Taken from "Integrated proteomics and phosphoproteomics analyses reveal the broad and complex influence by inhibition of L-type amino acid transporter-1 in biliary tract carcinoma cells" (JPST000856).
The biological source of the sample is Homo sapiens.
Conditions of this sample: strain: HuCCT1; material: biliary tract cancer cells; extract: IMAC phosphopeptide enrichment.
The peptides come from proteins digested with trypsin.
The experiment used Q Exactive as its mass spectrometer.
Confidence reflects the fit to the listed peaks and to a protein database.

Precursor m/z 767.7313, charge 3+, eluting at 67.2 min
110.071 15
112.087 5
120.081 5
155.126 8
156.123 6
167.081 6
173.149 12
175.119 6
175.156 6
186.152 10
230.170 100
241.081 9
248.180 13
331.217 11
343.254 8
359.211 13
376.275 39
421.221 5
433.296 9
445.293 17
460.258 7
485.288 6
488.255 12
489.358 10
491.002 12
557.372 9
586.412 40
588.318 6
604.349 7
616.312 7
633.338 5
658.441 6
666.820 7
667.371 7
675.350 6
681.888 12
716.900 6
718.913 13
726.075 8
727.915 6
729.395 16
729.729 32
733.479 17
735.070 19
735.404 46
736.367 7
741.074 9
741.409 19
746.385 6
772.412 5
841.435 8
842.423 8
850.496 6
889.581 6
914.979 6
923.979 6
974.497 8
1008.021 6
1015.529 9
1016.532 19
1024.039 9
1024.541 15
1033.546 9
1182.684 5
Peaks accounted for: 112.087 (Imm-R-NH3), 120.081 (Imm-F), 230.170 (whole tag), 331.217 (a1+), 359.211 (b1+), 376.275 (y1+), 421.221 (b5-H3PO4++), 445.293 (y5++), 460.258 (a2+), 488.255 (b2+), 489.358 (y2+), 586.412 (y3+), 588.318 (a3+), 616.312 (b3+), 681.888 (y9++), 733.479 (y4+), 735.070 (prec-H3PO4+++), 735.404 (prec-H3PO4+++ M+1), 772.412 (b4+), 841.435 (b5-H3PO4+), 889.581 (y5+)
First choice: (tmt)-EEQRS(ph)PFNDRFPLK(tmt), firm
Modifications: a TMT 6/10/11-plex tag on the N-terminus, phosphorylation on S5 and a TMT 6/10/11-plex tag on K14
Molecular formula: C94[13C]8H160N25[15N]2O31P
Precursor error: +0.0 ppm
Share of listed intensity explained: 49%
Bond coverage: 10 of 13
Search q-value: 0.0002
Source protein: Pre-mRNA cleavage complex 2 protein Pcf11 (PCF11, O94913)